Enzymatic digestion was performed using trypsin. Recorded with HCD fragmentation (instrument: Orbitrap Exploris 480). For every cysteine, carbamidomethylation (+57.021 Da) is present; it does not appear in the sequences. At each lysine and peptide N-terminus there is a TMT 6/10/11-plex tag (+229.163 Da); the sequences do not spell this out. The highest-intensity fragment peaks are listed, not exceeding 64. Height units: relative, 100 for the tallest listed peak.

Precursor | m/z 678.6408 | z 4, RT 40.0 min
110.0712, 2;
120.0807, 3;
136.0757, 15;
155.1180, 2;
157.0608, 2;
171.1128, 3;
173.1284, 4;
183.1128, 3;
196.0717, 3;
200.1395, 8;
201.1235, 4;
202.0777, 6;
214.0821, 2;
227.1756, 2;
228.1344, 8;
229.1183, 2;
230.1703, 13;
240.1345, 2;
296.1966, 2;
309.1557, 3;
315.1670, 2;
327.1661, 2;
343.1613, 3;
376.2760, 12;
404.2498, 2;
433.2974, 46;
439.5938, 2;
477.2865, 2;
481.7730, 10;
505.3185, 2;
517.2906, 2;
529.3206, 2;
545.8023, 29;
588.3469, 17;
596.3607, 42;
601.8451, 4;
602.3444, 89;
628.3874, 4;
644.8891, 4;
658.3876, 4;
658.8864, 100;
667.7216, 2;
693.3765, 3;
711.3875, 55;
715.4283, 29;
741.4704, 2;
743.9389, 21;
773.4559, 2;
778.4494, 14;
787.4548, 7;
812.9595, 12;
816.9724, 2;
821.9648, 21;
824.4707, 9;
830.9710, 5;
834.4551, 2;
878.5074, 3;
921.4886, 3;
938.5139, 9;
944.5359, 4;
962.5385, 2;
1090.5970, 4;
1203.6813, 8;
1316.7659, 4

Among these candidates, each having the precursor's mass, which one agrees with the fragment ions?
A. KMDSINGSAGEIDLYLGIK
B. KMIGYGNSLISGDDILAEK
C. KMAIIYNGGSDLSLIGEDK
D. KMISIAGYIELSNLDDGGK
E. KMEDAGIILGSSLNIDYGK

Option E. b and y ions matched in the spectrum: 1 for A, 2 for B, 1 for C, 2 for D and 20 for E.

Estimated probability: 90%
Peaks accounted for:
- y1, 376.2760
- y2, 433.2974
- y3, 596.3607
- y4, 711.3875
- y5, 824.4707
- y6, 938.5139
- b4, 962.5385
- b4^2, 481.7730
- b5^2, 517.2906
- b6, 1090.5970
- b6^2, 545.8023
- b7, 1203.6813
- b7^2, 602.3444
- b8, 1316.7659
- b8^2, 658.8864
- b9^2, 715.4283
- b10^2, 743.9389
- b11^2, 787.4548
- b12^2, 830.9710
- b14^2, 944.5359
- y4-H2O, 693.3765
- y6-NH3, 921.4886
- b11-H2O^2, 778.4494
- b12-H2O^2, 821.9648
- b13-H2O^2, 878.5074
- internal GI, 171.1128
- internal SL-CO, 173.1284
- internal SL-H2O, 183.1128
- internal LN-CO, 200.1395
- internal SL, 201.1235
- internal II, 227.1756
- internal LN, 228.1344
- internal ID, 229.1183
- internal SLN, 315.1670
- internal NID, 343.1613
- Imm-Y, 136.0757
- whole tag, 230.1703